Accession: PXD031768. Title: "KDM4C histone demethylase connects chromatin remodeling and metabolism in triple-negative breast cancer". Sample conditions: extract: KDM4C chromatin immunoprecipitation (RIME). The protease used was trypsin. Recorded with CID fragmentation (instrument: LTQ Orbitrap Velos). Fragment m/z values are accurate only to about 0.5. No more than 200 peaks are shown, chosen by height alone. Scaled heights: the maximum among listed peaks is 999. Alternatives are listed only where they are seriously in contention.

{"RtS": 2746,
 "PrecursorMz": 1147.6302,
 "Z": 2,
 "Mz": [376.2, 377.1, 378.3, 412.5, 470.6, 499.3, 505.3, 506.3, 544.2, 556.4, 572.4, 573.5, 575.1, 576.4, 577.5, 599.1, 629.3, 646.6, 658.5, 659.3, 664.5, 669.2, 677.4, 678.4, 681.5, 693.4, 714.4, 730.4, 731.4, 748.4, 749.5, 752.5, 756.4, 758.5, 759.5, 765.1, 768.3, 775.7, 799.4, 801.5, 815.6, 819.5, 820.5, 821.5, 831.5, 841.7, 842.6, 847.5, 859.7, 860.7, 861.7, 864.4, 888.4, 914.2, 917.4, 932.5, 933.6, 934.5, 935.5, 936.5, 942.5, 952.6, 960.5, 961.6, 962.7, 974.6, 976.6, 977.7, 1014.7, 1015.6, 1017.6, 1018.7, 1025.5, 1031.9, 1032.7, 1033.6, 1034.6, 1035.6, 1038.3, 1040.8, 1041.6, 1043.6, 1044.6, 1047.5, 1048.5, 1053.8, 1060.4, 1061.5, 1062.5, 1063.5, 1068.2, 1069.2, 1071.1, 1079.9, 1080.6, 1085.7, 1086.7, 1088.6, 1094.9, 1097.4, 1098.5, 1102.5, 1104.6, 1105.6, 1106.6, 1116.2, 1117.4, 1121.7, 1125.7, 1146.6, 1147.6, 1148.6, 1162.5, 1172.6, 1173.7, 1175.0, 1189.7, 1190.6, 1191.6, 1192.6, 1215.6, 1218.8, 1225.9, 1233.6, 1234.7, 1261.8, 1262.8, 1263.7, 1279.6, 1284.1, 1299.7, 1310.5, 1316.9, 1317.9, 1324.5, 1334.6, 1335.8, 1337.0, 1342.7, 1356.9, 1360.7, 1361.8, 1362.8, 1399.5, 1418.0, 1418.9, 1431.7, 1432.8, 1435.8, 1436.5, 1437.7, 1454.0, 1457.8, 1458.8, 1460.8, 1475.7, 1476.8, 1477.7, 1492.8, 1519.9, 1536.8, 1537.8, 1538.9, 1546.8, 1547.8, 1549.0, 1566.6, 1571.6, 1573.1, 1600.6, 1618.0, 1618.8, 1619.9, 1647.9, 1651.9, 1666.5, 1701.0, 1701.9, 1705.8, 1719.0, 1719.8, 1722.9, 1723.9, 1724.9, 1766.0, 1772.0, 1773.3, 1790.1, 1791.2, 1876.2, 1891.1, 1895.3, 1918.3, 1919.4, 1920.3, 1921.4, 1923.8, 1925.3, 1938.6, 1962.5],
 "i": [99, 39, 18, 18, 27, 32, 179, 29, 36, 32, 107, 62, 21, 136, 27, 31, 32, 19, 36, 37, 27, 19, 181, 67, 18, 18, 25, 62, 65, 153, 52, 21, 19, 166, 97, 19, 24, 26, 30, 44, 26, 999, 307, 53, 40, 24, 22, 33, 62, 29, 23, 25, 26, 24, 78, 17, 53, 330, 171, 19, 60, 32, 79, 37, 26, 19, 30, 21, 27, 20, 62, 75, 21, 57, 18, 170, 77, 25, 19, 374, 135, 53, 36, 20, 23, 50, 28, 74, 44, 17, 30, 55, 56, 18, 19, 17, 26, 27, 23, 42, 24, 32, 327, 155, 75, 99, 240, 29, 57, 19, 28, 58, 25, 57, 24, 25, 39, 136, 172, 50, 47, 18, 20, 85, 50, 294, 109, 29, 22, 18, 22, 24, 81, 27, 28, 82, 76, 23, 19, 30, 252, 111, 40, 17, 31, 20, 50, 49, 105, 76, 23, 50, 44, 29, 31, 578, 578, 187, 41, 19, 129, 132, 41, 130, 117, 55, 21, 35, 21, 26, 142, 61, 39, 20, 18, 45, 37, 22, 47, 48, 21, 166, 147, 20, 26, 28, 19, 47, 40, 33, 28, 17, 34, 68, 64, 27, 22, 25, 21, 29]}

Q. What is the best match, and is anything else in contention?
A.
#1 TLK[TMT6plex]GETTTEAVDAATAEK[TMT6plex] [almost certain]

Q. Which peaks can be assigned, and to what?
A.
- y1+, 376.2
- y2+, 505.3
- y2+ 13C, 506.3
- b3+, 572.4
- y3+, 576.4
- y3+ 13C, 577.5
- b4+, 629.3
- y4+, 677.4
- y4+ 13C, 678.4
- y5-NH3+, 731.4
- y5+, 748.4
- y5+ 13C, 749.5
- b5+, 758.5
- b5+ 13C, 759.5
- y6+, 819.5
- y6+ 13C, 820.5
- a6+, 831.5
- y7+, 934.5
- y7+ 13C, 935.5
- b7-H2O+, 942.5
- b7+, 960.5
- b7+ 13C, 961.6
- y8+ or a8+, 1033.6
- y16++, 1040.8
- b8-H2O+, 1043.6
- b8+, 1061.5
- b8+ 13C, 1062.5
- y9+, 1104.6
- y9+ 13C, 1105.6
- b9-H2O+, 1172.6
- b9-H2O+ 13C, 1173.7
- b9+, 1190.6
- y10-H2O+, 1215.6
- y10+, 1233.6
- y10+ 13C, 1234.7
- b10+, 1261.8
- b10+ 13C, 1262.8
- y11+, 1334.6
- y11+ 13C, 1335.8
- b11-H2O+, 1342.7
- b11+, 1360.7
- b11+ 13C, 1361.8
- y12+, 1435.8
- b12-H2O+, 1457.8
- b12+, 1475.7
- b12+ 13C, 1476.8
- y13+, 1536.8
- y13+ 13C, 1537.8
- b13+, 1546.8
- b13+ 13C, 1547.8
- b14+, 1618.0
- b14+ 13C, 1618.8
- y15-NH3+, 1705.8
- b15+, 1719.0
- b15+ 13C, 1719.8
- y15+, 1722.9
- y15+ 13C, 1723.9
- b16-H2O+, 1772.0

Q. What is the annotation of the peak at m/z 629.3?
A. m/z 629.3 is b4+: the first 4 residues (TLKG), charge 1+.

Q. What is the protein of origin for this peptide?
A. Immunoglobulin G-binding protein G (spg, P06654, Streptococcus sp.), residues 237 to 254.

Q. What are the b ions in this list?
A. b3, b4, b5, b7, b8, b9, b10, b11, b12, b13, b14 and b15.

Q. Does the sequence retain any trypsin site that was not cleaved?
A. Uncut after K3; total 1.